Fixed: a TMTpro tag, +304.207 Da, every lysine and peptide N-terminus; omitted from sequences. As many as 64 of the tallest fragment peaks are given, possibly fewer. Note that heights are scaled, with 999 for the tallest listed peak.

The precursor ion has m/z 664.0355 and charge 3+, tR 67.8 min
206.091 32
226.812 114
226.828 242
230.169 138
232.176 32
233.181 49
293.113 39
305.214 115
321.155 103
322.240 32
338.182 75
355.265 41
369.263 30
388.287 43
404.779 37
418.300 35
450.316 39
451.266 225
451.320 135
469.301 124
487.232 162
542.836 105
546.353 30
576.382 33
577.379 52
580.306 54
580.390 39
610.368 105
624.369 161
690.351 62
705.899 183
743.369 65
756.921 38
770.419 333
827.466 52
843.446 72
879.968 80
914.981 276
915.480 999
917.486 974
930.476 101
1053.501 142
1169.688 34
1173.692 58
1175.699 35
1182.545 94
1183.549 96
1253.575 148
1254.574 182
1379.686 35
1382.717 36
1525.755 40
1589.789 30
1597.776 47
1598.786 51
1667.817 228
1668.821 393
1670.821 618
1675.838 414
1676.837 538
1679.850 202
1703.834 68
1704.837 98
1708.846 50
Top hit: KAEFYYEIYR 0.99
Modifications: only the fixed ones; Formula: C83[13C]14H142N16[15N]4O24; Theoretical neutral mass: 1989.0857 Da; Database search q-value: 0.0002; Protein match: Uncharacterized protein (Bd2132, Q6ML85); Location: 189-198; Measured neutral mass: 1989.085 Da; Order not fixed by the main ion series: Y9-R10
Explained peaks: whole tag 305.214 | y2-NH3 321.155 | y2 338.182 | b1++ 369.263 | b2++ 404.779 | y3 451.266 | b3++ 469.301 | b4++ 542.836 | y4 580.306 | b5++ 624.369 | b6++ 705.899 | y5 743.369 | b7++ 770.419 | y7 1053.501 | y8 1182.545 | y8 13C 1183.549 | y9 1253.575 | y9 13C 1254.574

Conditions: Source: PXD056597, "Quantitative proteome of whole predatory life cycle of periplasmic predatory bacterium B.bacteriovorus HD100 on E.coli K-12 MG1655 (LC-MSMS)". Origin (species): Bdellovibrio bacteriovorus HD100. Cell pellets boiled in SDS/DTT, SP3 cleanup, trypsin digestion, TMTpro 18-plex labelling with pooled reference, high-pH reversed-phase prefractionation into 9 pools, nano-LC C18 DDA on Orbitrap with HCD. Digest: trypsin. For these measurements the instrument was Orbitrap Fusion Lumos.